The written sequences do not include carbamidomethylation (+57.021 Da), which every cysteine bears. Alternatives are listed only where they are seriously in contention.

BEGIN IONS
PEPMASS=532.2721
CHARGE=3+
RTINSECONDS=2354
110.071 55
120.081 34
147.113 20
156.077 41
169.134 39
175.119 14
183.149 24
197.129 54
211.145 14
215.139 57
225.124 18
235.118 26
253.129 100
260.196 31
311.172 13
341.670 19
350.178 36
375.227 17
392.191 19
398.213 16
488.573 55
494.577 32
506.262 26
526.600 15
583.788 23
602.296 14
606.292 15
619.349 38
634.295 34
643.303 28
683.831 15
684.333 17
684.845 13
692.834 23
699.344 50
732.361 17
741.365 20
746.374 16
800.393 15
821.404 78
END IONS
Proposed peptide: LPVNSFHTPTFTPH
Probability: 0.99
Alternatives: -
PTMs: none
Molecular formula: C75H107N19O20
Calculated monoisotopic mass: 1593.7940 Da
Share of listed intensity explained: 62%
Backbone bonds with an ion: 8 of 13
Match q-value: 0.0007
Precursor neutral mass: 1593.794 Da
Termini: one end was not made by the enzyme
Residues the ladder does not order: N4-H7, T10-T12
Annotated peaks: 253.129 y2+, 110.071 immonium H, 197.129 internal PV, 699.344 y6+, 156.077 y1+, 169.134 internal PV-CO, 350.178 y6++, 120.081 immonium F, 634.295 y11-H2O++, 494.577 y13+++, 643.303 y11++, 235.118 y2-H2O+, 183.149 a2+, 692.834 y12++, 741.365 y13++, 684.333 y12-NH3++, 732.361 y13-H2O++, 398.213 b7++, 526.600 precursor-NH3+++, 683.831 y12-H2O++, 800.393 y7+, 602.296 y5+, 211.145 b2+, 311.172 internal PVN

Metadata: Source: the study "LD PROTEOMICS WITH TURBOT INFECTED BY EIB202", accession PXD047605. This one is from Scophthalmus maximus. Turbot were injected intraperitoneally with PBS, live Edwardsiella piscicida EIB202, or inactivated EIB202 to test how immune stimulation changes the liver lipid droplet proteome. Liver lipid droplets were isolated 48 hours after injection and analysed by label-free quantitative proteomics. Conditions of this sample: material: liver lipid droplets; time: 48 hours post-injection; treatment: PBS injection (control). Digestion: trypsin. The mass spectrometer used was Q Exactive HF, with HCD as the fragmentation method.